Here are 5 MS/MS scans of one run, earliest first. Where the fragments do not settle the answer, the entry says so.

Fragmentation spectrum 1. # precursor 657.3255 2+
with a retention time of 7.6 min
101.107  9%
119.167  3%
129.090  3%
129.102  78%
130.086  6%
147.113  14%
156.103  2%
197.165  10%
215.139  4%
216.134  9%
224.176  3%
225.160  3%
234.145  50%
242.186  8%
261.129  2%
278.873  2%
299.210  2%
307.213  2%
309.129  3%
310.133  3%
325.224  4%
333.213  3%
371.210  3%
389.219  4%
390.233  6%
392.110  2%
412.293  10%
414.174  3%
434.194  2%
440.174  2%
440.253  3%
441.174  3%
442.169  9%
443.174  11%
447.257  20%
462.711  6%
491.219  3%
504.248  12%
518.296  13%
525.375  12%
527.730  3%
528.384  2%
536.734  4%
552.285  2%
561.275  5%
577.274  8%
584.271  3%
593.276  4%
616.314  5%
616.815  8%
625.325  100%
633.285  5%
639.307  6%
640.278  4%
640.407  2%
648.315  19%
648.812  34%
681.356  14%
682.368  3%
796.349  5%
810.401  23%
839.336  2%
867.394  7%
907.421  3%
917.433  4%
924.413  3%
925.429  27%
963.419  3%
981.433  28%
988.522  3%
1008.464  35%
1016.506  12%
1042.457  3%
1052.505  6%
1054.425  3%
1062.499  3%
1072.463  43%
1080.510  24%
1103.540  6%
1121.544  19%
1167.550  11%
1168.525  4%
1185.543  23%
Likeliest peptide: KIM[Oxidation]DEYAGGVSK (confidence 99%)
Formula: C56H92N14O20S; Theoretical neutral mass: 1312.6333 Da; Bond coverage: 11 of 11
Fragment ions: y1 at 147.113 | y2 at 234.145 | y3 at 333.213 | y4 at 390.233 | y5 at 447.257 | y6 at 518.296 | y7 at 681.356 | y8 at 810.401 | y9 at 925.429 | y10 at 1072.463 | y10++ at 536.734 | y11 at 1185.543 | y11++ at 593.276 | b2 at 242.186 | b3 at 389.219 | b4 at 504.248 | b5 at 633.285 | b6 at 796.349 | b7 at 867.394 | b7++ at 434.194 | b8 at 924.413 | b8++ at 462.711 | b9 at 981.433 | b9++ at 491.219 | b10 at 1080.510 | b11 at 1167.550 | b11++ at 584.271 | y1-H2O at 129.102 | y1-NH3 at 130.086 | y2-H2O at 216.134 | y9-H2O at 907.421 | y10-CH4SO at 1008.464 | y10-H2O++ at 527.730 | y11-CH4SO at 1121.544 | y11-NH3 at 1168.525 | y11-CH4SO++ at 561.275 | b2-H2O at 224.176 | b2-NH3 at 225.160 | b3-CH4SO at 325.224 | b3-H2O at 371.210 | b4-CH4SO at 440.253 | b9-CH4SO at 917.433 | b9-H2O at 963.419 | b10-CH4SO at 1016.506 | b10-H2O at 1062.499 | b11-CH4SO at 1103.540 | a1 at 101.107 | a10 at 1052.505 | precursor-CH4SO++ at 625.325 | precursor-H2O++ at 648.315 | precursor-NH3++ at 648.812 | int IM[Oxidation] at 261.129 | int M[Oxidation]DE at 392.110

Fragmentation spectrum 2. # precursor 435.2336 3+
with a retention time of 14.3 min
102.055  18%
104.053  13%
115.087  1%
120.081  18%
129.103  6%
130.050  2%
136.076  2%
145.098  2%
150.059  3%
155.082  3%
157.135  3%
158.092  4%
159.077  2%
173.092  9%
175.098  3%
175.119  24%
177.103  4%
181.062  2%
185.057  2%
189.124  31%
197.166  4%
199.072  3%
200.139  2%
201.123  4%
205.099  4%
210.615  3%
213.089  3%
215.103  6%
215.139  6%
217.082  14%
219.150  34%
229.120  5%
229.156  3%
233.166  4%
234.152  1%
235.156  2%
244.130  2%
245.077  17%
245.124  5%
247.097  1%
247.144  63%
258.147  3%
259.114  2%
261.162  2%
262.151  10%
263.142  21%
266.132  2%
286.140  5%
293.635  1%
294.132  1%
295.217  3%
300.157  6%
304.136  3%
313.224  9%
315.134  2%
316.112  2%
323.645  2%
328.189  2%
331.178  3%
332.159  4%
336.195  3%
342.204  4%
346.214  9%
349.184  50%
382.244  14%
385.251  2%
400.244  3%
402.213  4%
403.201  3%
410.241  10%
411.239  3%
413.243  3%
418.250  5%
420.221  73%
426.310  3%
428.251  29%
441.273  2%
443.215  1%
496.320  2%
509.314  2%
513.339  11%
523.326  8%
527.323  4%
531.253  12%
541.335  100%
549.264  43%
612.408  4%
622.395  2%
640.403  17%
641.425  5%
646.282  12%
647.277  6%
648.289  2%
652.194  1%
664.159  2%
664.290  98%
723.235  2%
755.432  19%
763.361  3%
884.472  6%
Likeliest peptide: KAIDLVDEASSR (confidence 99%)
Formula: C54H94N16O21; Theoretical neutral mass: 1302.6779 Da; Bond coverage: 10 of 11
Fragment ions: y1 at 175.119 | y2 at 262.151 | y3 at 349.184 | y3++ at 175.098 | y4 at 420.221 | y4++ at 210.615 | y5 at 549.264 | y6 at 664.290 | y7 at 763.361 | b2 at 200.139 | b3 at 313.224 | b4 at 428.251 | b5 at 541.335 | b6 at 640.403 | b7 at 755.432 | b8 at 884.472 | y1-NH3 at 158.092 | y2-NH3 at 245.124 | y3-NH3 at 332.159 | y4-H2O at 402.213 | y5-H2O at 531.253 | y5-H2O++ at 266.132 | y6-H2O at 646.282 | y6-H2O++ at 323.645 | b3-H2O at 295.217 | b4-H2O at 410.241 | b5-H2O at 523.326 | b6-H2O at 622.395 | a5 at 513.339 | a6 at 612.408 | int AS at 159.077 | int ID-CO at 201.123 | int VD at 215.103 | int DE-CO at 217.082 | int ID at 229.120 | int DE at 245.077 | int AID at 300.157 | int DEA at 316.112 | int DLV at 328.189 | int IDL at 342.204 | int AIDL at 413.243 | int IDLV at 441.273 | int DLVD at 443.215 | imm E at 102.055

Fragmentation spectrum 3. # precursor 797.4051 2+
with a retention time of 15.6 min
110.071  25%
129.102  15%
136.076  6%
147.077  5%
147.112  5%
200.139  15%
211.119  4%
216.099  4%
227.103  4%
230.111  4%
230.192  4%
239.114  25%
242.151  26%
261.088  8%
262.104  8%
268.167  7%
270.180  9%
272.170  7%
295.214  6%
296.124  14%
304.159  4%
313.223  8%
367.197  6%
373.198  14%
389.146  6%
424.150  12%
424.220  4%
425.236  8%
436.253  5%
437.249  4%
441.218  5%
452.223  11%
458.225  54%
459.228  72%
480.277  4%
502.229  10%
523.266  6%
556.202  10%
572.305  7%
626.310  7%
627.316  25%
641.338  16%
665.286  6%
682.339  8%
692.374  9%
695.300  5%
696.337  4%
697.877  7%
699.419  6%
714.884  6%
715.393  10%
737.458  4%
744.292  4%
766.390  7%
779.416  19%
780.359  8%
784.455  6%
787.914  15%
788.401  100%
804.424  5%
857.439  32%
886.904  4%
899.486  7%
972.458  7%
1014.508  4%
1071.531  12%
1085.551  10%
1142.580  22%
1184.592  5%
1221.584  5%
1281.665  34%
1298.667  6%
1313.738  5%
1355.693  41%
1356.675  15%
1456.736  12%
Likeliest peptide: HTGGVAGDDITQGLPR (confidence 99%)
Formula: C66H108N22O24; Theoretical neutral mass: 1592.7907 Da; Bond coverage: 9 of 15
Fragment ions: y2 at 272.170 | y7 at 784.455 | y8 at 899.486 | y9 at 1014.508 | y10 at 1071.531 | y11 at 1142.580 | y13 at 1298.667 | y14 at 1355.693 | y15 at 1456.736 | b2 at 239.114 | b5 at 452.223 | b6 at 523.266 | b8 at 695.300 | y13-NH3 at 1281.665 | y13-NH3++ at 641.338 | a2 at 211.119 | precursor-H2O++ at 788.401 | int TGG at 216.099 | int DITQ at 458.225 | imm H at 110.071

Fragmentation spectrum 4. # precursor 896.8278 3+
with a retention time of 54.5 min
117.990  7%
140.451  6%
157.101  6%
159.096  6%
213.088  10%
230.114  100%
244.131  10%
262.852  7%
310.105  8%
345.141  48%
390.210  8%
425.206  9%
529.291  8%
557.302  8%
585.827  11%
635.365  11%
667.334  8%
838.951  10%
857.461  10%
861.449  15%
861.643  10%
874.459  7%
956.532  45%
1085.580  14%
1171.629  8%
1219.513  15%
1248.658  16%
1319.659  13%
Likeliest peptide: SLAGLSSAELAGLVVAYEPVWAIGTGR isolated at M+1 (confidence 60%); none of these (confidence 40%)
Fragment ions: y4 at 390.210 | y9 at 956.532 | y10 at 1085.580 | y11 at 1248.658 | y12 at 1319.659 | b6 at 529.291 | y6-NH3 at 557.302 | y23-NH3++ at 1171.629

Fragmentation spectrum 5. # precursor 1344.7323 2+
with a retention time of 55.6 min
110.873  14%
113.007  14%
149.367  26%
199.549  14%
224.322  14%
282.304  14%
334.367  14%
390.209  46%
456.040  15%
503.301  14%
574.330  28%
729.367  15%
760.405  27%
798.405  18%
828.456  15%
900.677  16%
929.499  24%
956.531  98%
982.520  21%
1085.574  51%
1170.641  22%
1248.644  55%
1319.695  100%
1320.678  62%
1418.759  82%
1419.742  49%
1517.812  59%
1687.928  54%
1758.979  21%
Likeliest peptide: SLAGLSSAELAGLVVAYEPVWAIGTGR isolated at M+1 (confidence 90%)
Formula: C122H195N31O37; Theoretical neutral mass: 2686.4330 Da; Bond coverage: 12 of 26; Source protein: Triosephosphate isomerase (tpiA, A0A1M6C4Q7)
Fragment ions: y4 at 390.209 | y5 at 503.301 | y6 at 574.330 | y7 at 760.405 | y9 at 956.531 | y10 at 1085.574 | y11 at 1248.644 | y12 at 1319.695 | y13 at 1418.759 | y14 at 1517.812 | y16 at 1687.928 | y17 at 1758.979 | b10 at 929.499 | b13 at 1170.641 | b9-H2O at 798.405 | b11-H2O at 982.520

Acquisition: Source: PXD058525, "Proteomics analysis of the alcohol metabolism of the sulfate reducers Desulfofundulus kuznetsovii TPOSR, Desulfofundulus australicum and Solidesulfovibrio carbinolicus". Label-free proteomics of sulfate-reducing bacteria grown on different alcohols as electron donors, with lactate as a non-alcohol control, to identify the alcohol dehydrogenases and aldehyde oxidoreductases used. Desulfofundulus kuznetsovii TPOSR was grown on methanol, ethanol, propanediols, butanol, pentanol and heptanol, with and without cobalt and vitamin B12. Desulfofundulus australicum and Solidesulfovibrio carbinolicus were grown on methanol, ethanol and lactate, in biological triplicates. Recorded for this sample: organism: Desulfofundulus kuznetsovii; strain: TPOSR; material: cells; genotype: wild type; treatment: electron donor: butanol; dose: 5 mM; medium: sulfate basal medium with cobalt and vitamin B12; time: mid-exponential phase; setting: 55 °C. Protein cleavage by trypsin. Fragmentation was carried out by HCD, with Orbitrap Exploris 480 as the instrument.